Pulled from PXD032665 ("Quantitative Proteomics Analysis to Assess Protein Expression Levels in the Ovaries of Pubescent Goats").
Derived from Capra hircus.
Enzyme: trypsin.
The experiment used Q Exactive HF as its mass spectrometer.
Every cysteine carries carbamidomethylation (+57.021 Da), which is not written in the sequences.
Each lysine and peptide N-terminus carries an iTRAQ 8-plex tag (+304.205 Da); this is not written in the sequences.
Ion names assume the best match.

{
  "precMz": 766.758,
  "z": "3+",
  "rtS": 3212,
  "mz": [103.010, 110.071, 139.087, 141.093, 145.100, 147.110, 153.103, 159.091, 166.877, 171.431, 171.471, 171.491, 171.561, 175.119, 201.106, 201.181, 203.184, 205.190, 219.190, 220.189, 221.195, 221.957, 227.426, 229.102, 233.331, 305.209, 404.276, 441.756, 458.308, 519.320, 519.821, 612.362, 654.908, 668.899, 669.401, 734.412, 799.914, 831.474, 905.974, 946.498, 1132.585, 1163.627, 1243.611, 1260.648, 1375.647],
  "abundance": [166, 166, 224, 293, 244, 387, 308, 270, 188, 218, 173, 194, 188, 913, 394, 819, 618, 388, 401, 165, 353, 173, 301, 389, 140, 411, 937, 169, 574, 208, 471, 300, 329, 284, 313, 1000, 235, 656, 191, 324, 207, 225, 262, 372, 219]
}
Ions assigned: [(175.119, "y1 +R"), (458.308, "y4 +GLI"), (831.474, "y7 +MIE"), (946.498, "y8 +D"), (1132.585, "y9 +W"), (1260.648, "y10 +Q"), (1375.647, "y11 +D"), (404.276, "b1 +V"), (519.821, "b4^2 +SKD"), (734.412, "b7^2 +QWD"), (799.914, "b8^2 +M"), (1243.611, "y10-17"), (159.091, "imm(W)")]
Best match: VSKDQWDMIEGLIR
How sure: almost certain
Chemical formula: C88[13C]14H168N26[15N]2O29S | Share of listed intensity explained: 41% | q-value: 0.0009